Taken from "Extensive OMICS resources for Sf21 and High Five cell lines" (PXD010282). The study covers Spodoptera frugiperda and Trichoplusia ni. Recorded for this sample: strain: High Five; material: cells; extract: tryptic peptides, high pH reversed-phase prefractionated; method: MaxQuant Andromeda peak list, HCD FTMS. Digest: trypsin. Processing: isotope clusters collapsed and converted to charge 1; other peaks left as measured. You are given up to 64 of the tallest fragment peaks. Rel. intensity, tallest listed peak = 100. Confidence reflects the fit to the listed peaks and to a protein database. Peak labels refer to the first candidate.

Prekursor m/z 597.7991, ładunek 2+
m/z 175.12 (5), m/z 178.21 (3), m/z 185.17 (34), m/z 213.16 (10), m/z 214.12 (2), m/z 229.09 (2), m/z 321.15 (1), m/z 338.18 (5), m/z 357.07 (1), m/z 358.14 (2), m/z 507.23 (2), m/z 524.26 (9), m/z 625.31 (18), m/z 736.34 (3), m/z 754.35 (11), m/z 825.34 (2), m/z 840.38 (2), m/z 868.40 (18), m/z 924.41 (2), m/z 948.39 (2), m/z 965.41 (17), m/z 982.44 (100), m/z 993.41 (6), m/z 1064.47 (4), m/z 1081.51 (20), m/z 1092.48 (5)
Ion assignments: y(1) +R (175.12), y(2) +Y (338.18), y(3) +W (524.26), y(4) +T (625.31), y(5) +E (754.35), y(6) +N (868.40), y(7) +N (982.44), y(8) +V (1081.51), b(2) +IV (213.16), y(2)-NH3 (321.15), y(3)-NH3 (507.23), y(5)-H2O (736.34), y(7)-NH3 (965.41), y(8)-NH3 (1064.47), b(7)-NH3 (840.38), a(2) (185.17), internal VN (214.12), internal NN (229.09), internal NNE (358.14)
Rank 1: IVNNETWYR, 0.99
Modifications: none; Molecular formula: C54H79N15O16; Theoretical neutral mass: 1193.5829 Da; Intensity explained: 92%; Cleavages seen: 8 of 8; From protein: Tyrosine--tRNA ligase (LOC113492031, A0A7E5VA03); Organism: Trichoplusia ni; Observed mass: 1193.584 Da